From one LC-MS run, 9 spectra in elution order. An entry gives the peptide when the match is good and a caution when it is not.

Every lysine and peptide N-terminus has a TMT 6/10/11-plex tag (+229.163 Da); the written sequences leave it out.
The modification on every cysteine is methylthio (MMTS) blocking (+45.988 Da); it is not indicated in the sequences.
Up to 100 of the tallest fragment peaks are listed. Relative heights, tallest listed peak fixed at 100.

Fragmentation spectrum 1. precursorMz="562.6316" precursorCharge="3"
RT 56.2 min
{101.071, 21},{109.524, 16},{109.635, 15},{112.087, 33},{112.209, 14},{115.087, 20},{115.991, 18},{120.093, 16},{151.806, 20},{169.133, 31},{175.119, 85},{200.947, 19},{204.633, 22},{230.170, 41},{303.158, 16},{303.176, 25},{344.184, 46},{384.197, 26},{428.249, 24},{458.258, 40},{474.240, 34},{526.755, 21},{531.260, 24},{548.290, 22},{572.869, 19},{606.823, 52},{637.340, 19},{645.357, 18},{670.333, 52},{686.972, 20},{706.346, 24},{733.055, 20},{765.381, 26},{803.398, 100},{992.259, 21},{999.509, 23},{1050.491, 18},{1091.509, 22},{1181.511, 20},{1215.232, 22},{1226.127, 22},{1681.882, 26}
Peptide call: EDGRPVPSSTQQR
Estimated confidence: confident, 99%
Modifications: only the fixed ones
Elemental formula: C66[13C]4H117N22[15N]O25
Theoretical neutral mass: 1684.8696 Da
Precursor error: +2.0 ppm
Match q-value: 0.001
Species: Oryctolagus cuniculus
Order taken from the database: E1-D2, P5-V6, S8-Q11
Matched peaks: 803.398: y(7), 175.119: y(1), 670.333: b(4)-NH3, 606.823: y(11)(2+), 344.184: b(4)(2+), 230.170: whole tag, 474.240: b(2), 112.087: R-NH3 immonium, 384.197: b(5)-NH3(2+), 303.176: y(2), 531.260: b(3), 706.346: y(6), 999.509: y(9), 101.071: Q immonium

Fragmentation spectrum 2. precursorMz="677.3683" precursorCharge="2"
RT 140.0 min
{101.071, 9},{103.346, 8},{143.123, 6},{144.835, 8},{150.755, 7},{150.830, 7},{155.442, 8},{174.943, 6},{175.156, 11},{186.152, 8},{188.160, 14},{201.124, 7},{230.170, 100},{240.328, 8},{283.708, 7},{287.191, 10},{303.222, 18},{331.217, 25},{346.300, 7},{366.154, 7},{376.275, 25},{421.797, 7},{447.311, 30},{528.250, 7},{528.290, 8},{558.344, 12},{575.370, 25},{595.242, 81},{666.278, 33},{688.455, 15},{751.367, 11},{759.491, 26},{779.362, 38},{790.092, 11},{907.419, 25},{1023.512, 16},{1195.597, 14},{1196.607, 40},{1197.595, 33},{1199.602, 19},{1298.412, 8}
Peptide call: TCDALQAK
Estimated confidence: confident, 99%
Modifications: only the fixed ones
Elemental formula: C51[13C]8H102N12[15N]2O17S2
Theoretical neutral mass: 1352.7198 Da
Precursor error: +1.7 ppm
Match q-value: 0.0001
Species: Oryctolagus cuniculus
Order taken from the database: C2-D3
Matched peaks: 230.170: whole tag, 595.242: b(3), 779.362: b(5), 666.278: b(4), 447.311: y(2), 759.491: y(5), 575.370: y(3), 331.217: b(1), 907.419: b(6), 376.275: y(1), 303.222: a(1), 1023.512: y(7), 688.455: y(4), 558.344: y(3)-NH3, 751.367: a(5), 101.071: Q immonium

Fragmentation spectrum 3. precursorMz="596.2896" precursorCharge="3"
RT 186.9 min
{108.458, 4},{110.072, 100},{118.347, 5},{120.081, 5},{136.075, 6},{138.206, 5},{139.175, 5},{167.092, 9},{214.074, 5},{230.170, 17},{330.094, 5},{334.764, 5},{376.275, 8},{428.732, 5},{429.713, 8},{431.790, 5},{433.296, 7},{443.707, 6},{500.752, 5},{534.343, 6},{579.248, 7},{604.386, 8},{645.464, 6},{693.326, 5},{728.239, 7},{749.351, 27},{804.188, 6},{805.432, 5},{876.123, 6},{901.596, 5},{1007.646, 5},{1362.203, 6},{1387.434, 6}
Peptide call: CEACHQFITGK
Estimated confidence: confident, 98%
Modifications: only the fixed ones
Elemental formula: C70[13C]8H125N17[15N]2O20S4
Theoretical neutral mass: 1785.8440 Da
Precursor error: +1.6 ppm
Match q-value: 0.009
Species: Oryctolagus cuniculus
Order taken from the database: C1-A3, H5-I8
Matched peaks: 110.072: H immonium, 230.170: whole tag, 376.275: y(1), 433.296: y(2), 728.239: b(4), 579.248: b(3), 534.343: y(3), 120.081: F immonium

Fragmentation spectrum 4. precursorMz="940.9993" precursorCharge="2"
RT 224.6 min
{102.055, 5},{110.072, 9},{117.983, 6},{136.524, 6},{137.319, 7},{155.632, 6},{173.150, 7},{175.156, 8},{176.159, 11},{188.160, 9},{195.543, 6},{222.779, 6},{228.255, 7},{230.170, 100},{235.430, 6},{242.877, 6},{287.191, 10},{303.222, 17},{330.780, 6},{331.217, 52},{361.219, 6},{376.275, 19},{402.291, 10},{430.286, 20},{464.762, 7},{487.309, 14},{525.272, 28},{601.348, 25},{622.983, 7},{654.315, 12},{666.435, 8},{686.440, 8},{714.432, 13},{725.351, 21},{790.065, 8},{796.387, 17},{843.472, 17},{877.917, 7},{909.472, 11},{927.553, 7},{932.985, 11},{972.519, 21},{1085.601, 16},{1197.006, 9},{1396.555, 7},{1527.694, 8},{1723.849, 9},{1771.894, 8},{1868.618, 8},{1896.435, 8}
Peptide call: TVGNIEELAAECK
Estimated confidence: confident, 99%
Modifications: only the fixed ones
Elemental formula: C74[13C]8H139N17[15N]2O26S2
Theoretical neutral mass: 1879.9789 Da
Precursor error: +2.7 ppm
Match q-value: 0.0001
Species: Oryctolagus cuniculus
Order taken from the database: none
Matched peaks: 230.170: whole tag, 331.217: b(1), 525.272: y(2), 601.348: b(4), 972.519: b(7), 725.351: y(4), 430.286: b(2), 376.275: y(1), 843.472: b(6), 303.222: a(1), 796.387: y(5), 1085.601: b(8), 487.309: b(3), 714.432: b(5), 654.315: y(3), 909.472: y(6), 402.291: a(2), 686.440: a(5), 102.055: E immonium

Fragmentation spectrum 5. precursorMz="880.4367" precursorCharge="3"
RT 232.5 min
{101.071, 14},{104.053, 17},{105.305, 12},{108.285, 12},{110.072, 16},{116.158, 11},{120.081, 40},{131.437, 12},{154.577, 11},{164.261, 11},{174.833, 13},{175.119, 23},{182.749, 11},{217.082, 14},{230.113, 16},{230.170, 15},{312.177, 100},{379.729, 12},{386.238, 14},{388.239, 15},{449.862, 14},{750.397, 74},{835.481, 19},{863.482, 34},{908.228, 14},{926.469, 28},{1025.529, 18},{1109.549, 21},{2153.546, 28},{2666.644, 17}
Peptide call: ASFTNIMDTQFEVTGLVEDHR
Estimated confidence: probable, 90%
Modifications: only the fixed ones
Elemental formula: C112[13C]4H180N29[15N]O38S
Theoretical neutral mass: 2638.2900 Da
Precursor error: -0.7 ppm
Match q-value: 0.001
Order taken from the database: A1-S2, F3-N5, M7-D8, T9-E12, T14-D19
Matched peaks: 312.177: y(2), 750.397: b(5), 120.081: F immonium, 863.482: b(6), 926.469: y(8), 175.119: y(1), 1109.549: b(8), 835.481: a(6), 1025.529: y(9), 104.053: M immonium, 230.113: TQ internal, 110.072: H immonium, 230.170: whole tag, 388.239: b(2), 101.071: Q immonium, 217.082: DT internal

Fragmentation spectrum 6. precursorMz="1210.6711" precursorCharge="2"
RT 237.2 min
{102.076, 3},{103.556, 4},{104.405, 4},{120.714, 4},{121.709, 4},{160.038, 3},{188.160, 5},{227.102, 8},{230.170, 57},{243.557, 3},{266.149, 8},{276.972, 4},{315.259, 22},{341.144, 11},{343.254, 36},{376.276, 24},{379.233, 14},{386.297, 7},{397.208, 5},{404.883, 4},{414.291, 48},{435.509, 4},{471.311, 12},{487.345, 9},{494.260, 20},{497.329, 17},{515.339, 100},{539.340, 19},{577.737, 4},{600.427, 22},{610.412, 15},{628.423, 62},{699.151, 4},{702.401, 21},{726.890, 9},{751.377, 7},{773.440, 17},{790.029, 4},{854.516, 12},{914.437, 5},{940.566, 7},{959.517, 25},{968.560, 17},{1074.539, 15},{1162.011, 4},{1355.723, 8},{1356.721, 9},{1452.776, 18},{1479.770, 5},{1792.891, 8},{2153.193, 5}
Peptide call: LATLPENPPAIDWAYYK
Estimated confidence: confident, 99%
Modifications: only the fixed ones
Elemental formula: C110[13C]8H176N22[15N]2O30
Theoretical neutral mass: 2419.3193 Da
Precursor error: +3.4 ppm
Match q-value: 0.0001
Species: Oryctolagus cuniculus
Order taken from the database: P5-E6, P9-I11
Matched peaks: 515.339: b(3), 628.423: b(4), 230.170: whole tag, 414.291: b(2), 343.254: b(1), 959.517: y(5), 376.276: y(1), 600.427: a(4), 315.259: a(1), 702.401: y(3), 494.260: PPAID internal, 539.340: y(2), 1452.776: y(10), 773.440: y(4), 497.329: b(3)-H2O, 968.560: b(7), 610.412: b(4)-H2O, 1074.539: y(6), 379.233: PPAI internal, 854.516: b(6), 341.144: PEN internal, 1356.721: y(9) isotope, 726.890: y(10)(2+), 487.345: a(3), 266.149: PPA internal, 1355.723: y(9), 227.102: PE internal, 940.566: a(7), 386.297: a(2), 397.208: PAID internal

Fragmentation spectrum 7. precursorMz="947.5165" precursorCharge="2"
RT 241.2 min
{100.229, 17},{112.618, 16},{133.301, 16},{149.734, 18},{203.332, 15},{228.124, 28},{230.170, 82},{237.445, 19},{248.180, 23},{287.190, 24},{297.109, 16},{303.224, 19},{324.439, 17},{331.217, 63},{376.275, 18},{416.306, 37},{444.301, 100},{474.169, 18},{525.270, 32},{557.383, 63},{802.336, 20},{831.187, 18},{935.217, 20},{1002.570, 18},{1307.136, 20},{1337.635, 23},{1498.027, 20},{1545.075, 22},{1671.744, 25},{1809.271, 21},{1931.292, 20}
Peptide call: TIIPWDVDTVCK
Estimated confidence: probable, 90%
Modifications: only the fixed ones
Elemental formula: C80[13C]8H142N16[15N]2O23S2
Theoretical neutral mass: 1893.0146 Da
Precursor error: +2.0 ppm
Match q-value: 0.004
Species: Oryctolagus cuniculus
Order taken from the database: P4-V10
Matched peaks: 444.301: b(2), 230.170: whole tag, 331.217: b(1), 557.383: b(3), 416.306: a(2), 525.270: y(2), 1337.635: y(9), 303.224: a(1), 376.275: y(1)

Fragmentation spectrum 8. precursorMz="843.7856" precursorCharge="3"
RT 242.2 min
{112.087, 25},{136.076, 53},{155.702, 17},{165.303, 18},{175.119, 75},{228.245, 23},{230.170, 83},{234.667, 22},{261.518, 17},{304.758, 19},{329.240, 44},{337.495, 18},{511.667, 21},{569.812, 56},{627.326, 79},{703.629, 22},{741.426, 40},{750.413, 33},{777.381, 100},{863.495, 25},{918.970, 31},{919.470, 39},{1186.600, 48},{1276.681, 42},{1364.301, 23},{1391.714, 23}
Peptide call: VSWRPPADDGGADILGYILER
Estimated confidence: probable, 90%
Modifications: only the fixed ones
Elemental formula: C111[13C]4H178N29[15N]O34
Theoretical neutral mass: 2528.3226 Da
Precursor error: +4.9 ppm
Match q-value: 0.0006
Species: Oryctolagus cuniculus
Order taken from the database: S2-D8, G10-D13, Y17-E20
Matched peaks: 777.381: b(13)(2+), 230.170: whole tag, 627.326: b(9)(2+), 175.119: y(1), 569.812: b(8)(2+), 136.076: Y immonium, 329.240: b(1), 1276.681: y(12), 741.426: b(4)-NH3, 919.470: b(16)(2+) isotope, 750.413: y(6), 918.970: b(16)(2+), 863.495: y(7), 112.087: R-NH3 immonium, 1391.714: y(13)

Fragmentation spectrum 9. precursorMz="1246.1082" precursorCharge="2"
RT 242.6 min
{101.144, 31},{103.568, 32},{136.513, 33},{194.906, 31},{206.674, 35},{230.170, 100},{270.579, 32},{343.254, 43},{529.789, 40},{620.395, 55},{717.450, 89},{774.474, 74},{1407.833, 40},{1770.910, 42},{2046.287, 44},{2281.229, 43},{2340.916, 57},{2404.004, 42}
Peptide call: LATGSDDNCAAFFEGPPFK
Estimated confidence: possible, 60%
Other possibilities: something else - possible, 40%
Matched peaks: 230.170: whole tag, 717.450: y(4), 774.474: y(5), 620.395: y(3), 343.254: b(1)

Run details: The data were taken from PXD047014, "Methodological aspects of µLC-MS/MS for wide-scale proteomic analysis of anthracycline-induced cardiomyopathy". Species sampled: Oryctolagus cuniculus. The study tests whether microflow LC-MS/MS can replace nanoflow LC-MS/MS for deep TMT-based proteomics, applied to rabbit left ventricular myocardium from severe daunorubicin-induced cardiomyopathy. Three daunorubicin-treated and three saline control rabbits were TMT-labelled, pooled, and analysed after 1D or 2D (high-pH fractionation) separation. Sample conditions: strain: New Zealand White; material: left ventricular myocardium; tmt channels: daunorubicin-treated and saline control, 3 animals each. The protease used was trypsin. Fragmentation: HCD; instrument: Q Exactive.